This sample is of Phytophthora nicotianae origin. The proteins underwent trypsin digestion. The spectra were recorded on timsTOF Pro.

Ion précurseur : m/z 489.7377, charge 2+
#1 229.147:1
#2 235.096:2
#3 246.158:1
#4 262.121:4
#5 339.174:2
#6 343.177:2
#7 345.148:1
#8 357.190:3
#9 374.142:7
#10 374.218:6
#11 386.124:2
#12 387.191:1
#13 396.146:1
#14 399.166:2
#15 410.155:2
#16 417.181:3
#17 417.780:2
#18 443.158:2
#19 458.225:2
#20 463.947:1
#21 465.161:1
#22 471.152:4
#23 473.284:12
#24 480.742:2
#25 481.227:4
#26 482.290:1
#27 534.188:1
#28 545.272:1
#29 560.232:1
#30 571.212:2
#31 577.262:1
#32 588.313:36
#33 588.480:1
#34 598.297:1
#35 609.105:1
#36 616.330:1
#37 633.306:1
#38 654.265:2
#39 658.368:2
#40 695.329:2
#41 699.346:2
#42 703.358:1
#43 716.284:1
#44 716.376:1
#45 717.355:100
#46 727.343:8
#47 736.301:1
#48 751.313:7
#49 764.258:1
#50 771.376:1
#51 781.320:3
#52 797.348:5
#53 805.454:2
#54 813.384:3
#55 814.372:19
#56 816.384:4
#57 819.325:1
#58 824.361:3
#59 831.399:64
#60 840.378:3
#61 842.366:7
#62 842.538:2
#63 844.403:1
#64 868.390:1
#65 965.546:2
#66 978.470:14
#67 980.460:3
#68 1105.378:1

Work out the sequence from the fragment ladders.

Precursor m/z 489.7377, charge 2+, neutral mass 977.461 Da.

y ladder, read from the C-terminal end, beginning with water plus a proton (19.018):
y2 246.158: +227.140 = possibly A + R, or L/I + N, or Q + V
y3 374.218: +128.060 = Q
y4 473.284: +99.066 = V
y5 588.313: +115.029 = D
y6 717.355: +129.042 = E
y7 831.399: +114.044 = N
From the final y ion to the whole peptide (MH+): 147.07 = F

These singly charged ions give only part of the sequence: FNEDVQ[227.140 Da].

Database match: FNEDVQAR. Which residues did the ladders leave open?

AR accounts for the 227.140 gap (calc. 227.138).
Peptide mass: 977.457 Da (calculated).

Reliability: 99%
Assignments: y2 246.16, b2 262.12, y3-17 357.19, b3-17 374.14, y3 374.22, y4 473.28, prec-18(2+) 480.74, prec-17(2+) 481.23, y5 588.31, y6-18 699.35, b6-17 716.28, y6 717.36, y7-18 813.38, y7-17 814.37, y7 831.40, prec 978.47